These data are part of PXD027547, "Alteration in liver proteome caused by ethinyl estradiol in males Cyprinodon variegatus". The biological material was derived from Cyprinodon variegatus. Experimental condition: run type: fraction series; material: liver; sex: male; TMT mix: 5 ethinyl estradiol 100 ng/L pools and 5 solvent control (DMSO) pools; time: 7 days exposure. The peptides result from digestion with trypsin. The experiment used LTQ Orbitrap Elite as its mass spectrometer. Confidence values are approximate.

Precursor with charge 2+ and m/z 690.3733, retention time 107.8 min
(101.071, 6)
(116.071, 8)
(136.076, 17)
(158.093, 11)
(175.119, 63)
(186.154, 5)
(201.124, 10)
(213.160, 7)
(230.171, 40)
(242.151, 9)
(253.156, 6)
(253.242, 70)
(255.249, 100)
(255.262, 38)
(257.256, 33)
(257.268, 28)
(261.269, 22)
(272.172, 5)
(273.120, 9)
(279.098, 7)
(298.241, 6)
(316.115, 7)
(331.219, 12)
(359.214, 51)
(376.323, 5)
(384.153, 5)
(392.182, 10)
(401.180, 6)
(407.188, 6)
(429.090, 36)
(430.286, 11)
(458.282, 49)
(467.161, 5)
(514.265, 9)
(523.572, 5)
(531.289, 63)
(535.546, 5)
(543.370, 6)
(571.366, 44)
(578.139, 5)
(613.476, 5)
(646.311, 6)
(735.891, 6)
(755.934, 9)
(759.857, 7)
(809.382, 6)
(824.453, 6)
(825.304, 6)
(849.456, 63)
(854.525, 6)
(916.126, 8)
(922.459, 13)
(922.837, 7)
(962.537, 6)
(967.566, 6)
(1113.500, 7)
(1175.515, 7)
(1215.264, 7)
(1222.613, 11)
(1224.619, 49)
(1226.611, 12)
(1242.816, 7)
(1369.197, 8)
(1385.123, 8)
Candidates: {"(+229.16)-EVLYDLQDR": "almost certain, 99%"}
Molecular formula: C58[13C]4H99N14[15N]O20; Calculated mass: 1378.7295 Da; Precursor error: +1.8 ppm; Bond coverage: 7 of 8; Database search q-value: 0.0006; Source protein: Serine hydroxymethyltransferase (A0A3Q2C8F6); Species: Cyprinodon variegatus; Measured neutral mass: 1378.732 Da; Order not shown by the fragments: Q7-D8
Labelled peaks:
* 101.071 = imm Q
* 136.076 = imm Y
* 158.093 = y1-NH3
* 175.119 = y1
* 230.171 = tag ion
* 273.120 = y2-NH3
* 331.219 = a1
* 359.214 = b1
* 392.182 = internal-LYD
* 401.180 = y3-NH3
* 430.286 = a2
* 458.282 = b2
* 514.265 = y4-NH3
* 531.289 = y4
* 543.370 = a3
* 571.366 = b3
* 646.311 = y5
* 809.382 = y6
* 849.456 = b5
* 922.459 = y7
* 962.537 = b6